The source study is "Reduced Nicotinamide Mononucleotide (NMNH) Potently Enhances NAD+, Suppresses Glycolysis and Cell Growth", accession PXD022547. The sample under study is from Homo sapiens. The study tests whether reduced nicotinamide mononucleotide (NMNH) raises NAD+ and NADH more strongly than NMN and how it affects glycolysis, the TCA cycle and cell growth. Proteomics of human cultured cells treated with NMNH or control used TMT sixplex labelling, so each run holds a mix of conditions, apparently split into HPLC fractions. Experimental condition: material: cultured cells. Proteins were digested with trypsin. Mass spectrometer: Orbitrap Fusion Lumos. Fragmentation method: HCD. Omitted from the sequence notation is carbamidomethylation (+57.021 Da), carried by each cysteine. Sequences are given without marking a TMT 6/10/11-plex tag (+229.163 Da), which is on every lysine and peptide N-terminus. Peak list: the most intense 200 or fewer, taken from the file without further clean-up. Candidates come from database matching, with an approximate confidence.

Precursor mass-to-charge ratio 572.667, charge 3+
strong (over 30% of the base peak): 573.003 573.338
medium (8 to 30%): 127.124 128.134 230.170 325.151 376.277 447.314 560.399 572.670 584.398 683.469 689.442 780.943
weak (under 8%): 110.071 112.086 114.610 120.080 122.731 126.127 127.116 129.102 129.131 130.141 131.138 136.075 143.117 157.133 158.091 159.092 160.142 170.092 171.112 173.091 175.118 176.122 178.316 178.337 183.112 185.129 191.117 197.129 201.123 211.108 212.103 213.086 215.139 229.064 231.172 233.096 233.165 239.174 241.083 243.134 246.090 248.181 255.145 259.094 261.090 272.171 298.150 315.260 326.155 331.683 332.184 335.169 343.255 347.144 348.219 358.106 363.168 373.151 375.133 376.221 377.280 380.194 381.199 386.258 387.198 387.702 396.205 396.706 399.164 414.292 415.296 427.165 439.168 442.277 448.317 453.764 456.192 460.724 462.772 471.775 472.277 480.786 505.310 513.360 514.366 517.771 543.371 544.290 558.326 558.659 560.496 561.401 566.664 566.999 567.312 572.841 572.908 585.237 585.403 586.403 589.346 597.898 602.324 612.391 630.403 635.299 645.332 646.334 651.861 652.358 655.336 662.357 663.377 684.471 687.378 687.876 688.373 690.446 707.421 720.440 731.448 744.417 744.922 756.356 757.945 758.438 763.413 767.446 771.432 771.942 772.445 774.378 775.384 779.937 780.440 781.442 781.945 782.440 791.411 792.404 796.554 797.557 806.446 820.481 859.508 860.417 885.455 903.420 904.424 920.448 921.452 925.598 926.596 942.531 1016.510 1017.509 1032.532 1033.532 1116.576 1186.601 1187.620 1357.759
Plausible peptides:
* IAVAVLEETTRER (99%)
Modifications: only the fixed ones
Elemental formula: C71[13C]4H131N20[15N]O24
Calculated mass: 1714.9780 Da
Intensity explained: 32%
Fragment matches: R-NH3 immonium 112.086, reporter 126.127, reporter 127.124, reporter 128.134, reporter 129.131, reporter 130.141, reporter 131.138, y1-NH3 158.091, y1 175.118, y1 13C 176.122, cleaved tag 230.170, cleaved tag 13C 231.172, a1 315.260, y5^2+ 331.683, y5^2+ 13C 332.184, b1 343.255, y6-H2O^2+ 387.198, y6^2+ 396.205, y6^2+ 13C 396.706, b2 414.292, b2 13C 415.296, y7^2+ 460.724, b3 513.360, b3 13C 514.366, y4-NH3 544.290, prec-H2O^3+ 566.664, prec-NH3^3+ 566.999, prec^3+ 572.670, b4 584.398, b4 13C 585.403, b4 13C2 586.403, y10^2+ 602.324, y5-NH3 645.332, y5-NH3 13C 646.334, y11^2+ 651.861, y5 662.357, b5 683.469, b5 13C 684.471, y12^2+ 687.378, y12^2+ 13C 687.876, y12^2+ 13C2 688.373, b12^2+ 771.432, y6-NH3 774.378, y6-NH3 13C 775.384, y6 791.411, b6 796.554, b6 13C 797.557, y7-NH3 903.420, y7-NH3 13C 904.424, y7 920.448, b7 925.598, b7 13C 926.596, y8-NH3 1016.510, y8-NH3 13C 1017.509, y10-NH3 1186.601